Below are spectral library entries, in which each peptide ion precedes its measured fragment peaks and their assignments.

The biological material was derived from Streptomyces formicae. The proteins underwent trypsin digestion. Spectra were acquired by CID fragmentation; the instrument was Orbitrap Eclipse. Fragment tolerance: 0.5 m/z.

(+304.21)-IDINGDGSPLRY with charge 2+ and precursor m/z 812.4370
697.45	100%
692.36	68% = y6+
451.29	66% = y3+
932.46	63% = b6+
1091.48	41% = y10+
794.52	28%
1463.69	27%
533.26	25% = b2+
730.92	24%
760.62	23% = b4+
550.40	22%
1206.55	18% = y11+
1466.74	17%
803.47	16% = parent-H2O++
1464.65	16%
1467.69	16%
721.86	15% = b11++
1468.67	14%
583.25	12%
1469.64	12%
838.11	10%
1076.49	9% = b8+
418.30	8% = b1+
1465.68	7%
693.20	7% = y6+ iso1
803.92	7%
837.72	7%
1139.53	6%
791.89	6%
791.23	6%
786.28	6%
885.83	5%
785.81	5%
1462.68	5%
698.16	5%
795.49	5%
894.51	5%
548.27	5% = y4+
622.48	5%
933.41	5% = b6+ iso1
Estimated confidence: secure, 99%

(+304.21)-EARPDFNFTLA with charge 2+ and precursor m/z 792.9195
748.39	100% = b10++
774.56	67%
691.91	66% = b9++
1424.71	40%
739.28	29%
437.18	27%
1151.61	21% = y10+
661.43	20% = b3+
1429.66	19%
873.46	19% = b5+
783.87	18% = parent-H2O++
784.36	16%
682.88	16%
669.81	16%
1427.64	15%
641.30	14%
770.92	12%
1428.65	12%
1425.62	11%
739.86	11%
734.38	11%
726.24	10%
757.37	10%
677.80	9%
627.19	9%
434.30	9% = b1+
1430.67	9%
548.48	8%
775.33	7%
1423.61	7%
726.59	5%
435.30	5%
1134.45	5%
1281.65	5% = b8+
567.71	5%
437.72	5%
1152.42	5% = y10+ iso1
1382.57	5% = b9+
1426.81	4%
784.86	4%
Estimated confidence: secure, 99%

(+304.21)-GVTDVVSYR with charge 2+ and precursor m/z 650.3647
1144.57	100%
1143.60	83%
623.33	82% = y5+
677.35	66% = b4+
615.50	45%
641.40	29% = parent-H2O++
1139.56	23%
1145.52	21%
1142.57	19%
1070.62	16%
1138.60	15%
875.49	15% = b6+
1141.58	13%
632.38	12%
896.96	11%
896.40	11%
962.53	10% = b7+
781.39	9%
597.71	9%
624.08	9%
624.50	8%
519.25	8%
628.38	8%
1107.48	7% = b8-H2O+
995.49	7%
897.48	7%
776.46	7% = b5+
635.19	7%
898.02	7%
895.45	6%
839.41	6% = y7+
944.47	6% = b7-H2O+
1126.58	6%
578.46	6%
633.32	6%
605.76	6%
461.30	6% = b2+
1140.54	5%
1172.37	5%
520.21	5%
Estimated confidence: secure, 99%

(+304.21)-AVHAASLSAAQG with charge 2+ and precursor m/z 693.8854
656.94	100%
592.86	68%
548.32	50%
685.91	20%
601.29	17%
557.32	17%
677.33	16%
662.37	15%
685.38	14%
592.31	14% = b10++
547.78	11%
521.80	10%
512.87	10%
955.56	8%
676.31	8%
469.21	8%
1184.71	6%
642.85	5%
755.45	4%
468.74	4%
556.73	4%
593.50	4%
954.58	4% = b7+
677.86	4%
937.40	4%
478.23	4%
521.24	4%
1113.60	3%
647.91	3%
600.73	3%
512.26	3%
1042.59	3%
656.36	3%
658.43	3%
421.74	3%
676.87	3%
612.35	3% = b3+
668.31	3%
754.42	3% = b5+
412.23	3%
Estimated confidence: secure, 99%